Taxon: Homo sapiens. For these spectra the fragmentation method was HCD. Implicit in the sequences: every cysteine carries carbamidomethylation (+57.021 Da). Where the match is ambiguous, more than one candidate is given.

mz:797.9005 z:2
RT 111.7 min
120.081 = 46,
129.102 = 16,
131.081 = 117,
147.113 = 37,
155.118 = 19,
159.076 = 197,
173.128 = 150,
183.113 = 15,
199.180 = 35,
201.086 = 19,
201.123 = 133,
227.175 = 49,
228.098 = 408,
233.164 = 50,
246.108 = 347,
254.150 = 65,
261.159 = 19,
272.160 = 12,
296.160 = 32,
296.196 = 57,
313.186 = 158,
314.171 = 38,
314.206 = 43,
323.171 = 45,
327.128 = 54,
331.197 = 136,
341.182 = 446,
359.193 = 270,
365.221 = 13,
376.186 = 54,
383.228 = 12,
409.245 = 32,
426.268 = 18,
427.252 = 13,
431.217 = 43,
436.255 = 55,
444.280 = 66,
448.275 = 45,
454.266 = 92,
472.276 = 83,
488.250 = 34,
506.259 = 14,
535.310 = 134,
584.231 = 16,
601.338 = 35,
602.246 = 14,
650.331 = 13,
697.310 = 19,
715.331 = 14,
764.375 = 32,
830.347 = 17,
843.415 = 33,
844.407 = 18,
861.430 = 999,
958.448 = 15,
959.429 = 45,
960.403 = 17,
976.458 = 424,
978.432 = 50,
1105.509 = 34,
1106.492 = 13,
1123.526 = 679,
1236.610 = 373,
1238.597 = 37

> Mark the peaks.
861.430: y8
1123.526: y10
341.182: b4-H2O
976.458: y9
228.098: b3-H2O
1236.610: y11
246.108: b3
359.193: b4
159.076: b2
173.128: internal SI-CO
331.197: a4
535.310: y5
201.123: internal SI
131.081: a2
454.266: b5-H2O
472.276: b5
444.280: a5
254.150: internal ASI-H2O
296.196: internal SIL-H2O
327.128: internal DPN
376.186: internal LFD
233.164: internal LF-CO
227.175: internal IL
120.081: Imm-F
448.275: y4
959.429: y9-NH3
431.217: y8^2
314.206: internal SIL
147.113: y1
601.338: b6-H2O
199.180: internal IL-CO
1105.509: y10-H2O
843.415: y8-H2O
764.375: y7
261.159: internal LF
844.407: y8-NH3
129.102: y1-H2O
183.113: internal SI-H2O
958.448: y9-H2O
650.331: y6
1106.492: y10-NH3
272.160: internal ASI

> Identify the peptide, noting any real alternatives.
1. SASILFDPNDSSTLK (very high, 99%)

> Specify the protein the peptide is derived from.
UDP-glucuronosyltransferase 2B10 (UGT2B10, P36537), residues 58 to 72.